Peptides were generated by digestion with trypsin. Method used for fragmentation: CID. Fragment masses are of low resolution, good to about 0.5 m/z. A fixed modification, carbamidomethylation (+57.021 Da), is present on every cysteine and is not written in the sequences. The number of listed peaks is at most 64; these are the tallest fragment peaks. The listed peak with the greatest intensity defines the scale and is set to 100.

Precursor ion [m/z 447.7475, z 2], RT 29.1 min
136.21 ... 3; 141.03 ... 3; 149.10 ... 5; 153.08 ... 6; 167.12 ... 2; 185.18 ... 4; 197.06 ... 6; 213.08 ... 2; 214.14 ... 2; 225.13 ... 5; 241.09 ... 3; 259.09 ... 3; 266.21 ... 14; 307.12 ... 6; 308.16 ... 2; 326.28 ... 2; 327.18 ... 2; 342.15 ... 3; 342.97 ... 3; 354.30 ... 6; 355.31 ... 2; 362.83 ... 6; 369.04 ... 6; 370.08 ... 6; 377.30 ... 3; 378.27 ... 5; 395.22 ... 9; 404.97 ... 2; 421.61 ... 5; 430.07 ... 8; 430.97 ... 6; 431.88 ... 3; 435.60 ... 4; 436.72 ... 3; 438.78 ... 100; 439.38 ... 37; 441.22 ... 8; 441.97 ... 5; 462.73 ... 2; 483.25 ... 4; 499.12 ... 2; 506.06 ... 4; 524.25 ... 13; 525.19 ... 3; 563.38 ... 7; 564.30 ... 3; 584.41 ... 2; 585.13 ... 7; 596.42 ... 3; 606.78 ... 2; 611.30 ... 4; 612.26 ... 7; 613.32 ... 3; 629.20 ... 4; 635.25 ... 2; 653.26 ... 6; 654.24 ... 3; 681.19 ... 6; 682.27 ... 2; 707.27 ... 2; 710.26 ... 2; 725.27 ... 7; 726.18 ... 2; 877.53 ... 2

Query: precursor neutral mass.
893.480 Da, the result of (m/z minus 1.00728) times 2.

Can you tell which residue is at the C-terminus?
Lysine, i.e. K.

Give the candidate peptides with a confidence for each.
QLEEEIK[Label:13C(6)] 0.99

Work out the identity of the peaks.
153.08 is y(1) | 214.14 is a(2) | 225.13 is b(2)-NH3 | 266.21 is y(2) | 377.30 is y(3)-H2O | 395.22 is y(3) | 438.78 is parent-H2O++ | 483.25 is b(4)-NH3 | 524.25 is y(4) | 525.19 is y(4) isotope | 611.30 is b(5)-H2O | 612.26 is b(5)-NH3 | 613.32 is b(5)-NH3 isotope | 629.20 is b(5) | 635.25 is y(5)-H2O | 653.26 is y(5) | 725.27 is b(6)-NH3 | 726.18 is b(6)-NH3 isotope

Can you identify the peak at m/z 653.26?
The identity of the m/z 653.26 peak is y(5): the last 5 residues (EEEIK), charge 1+.

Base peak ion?
m/z 438.78 is parent-H2O++: the whole peptide after loss of water.

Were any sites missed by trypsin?
There are none.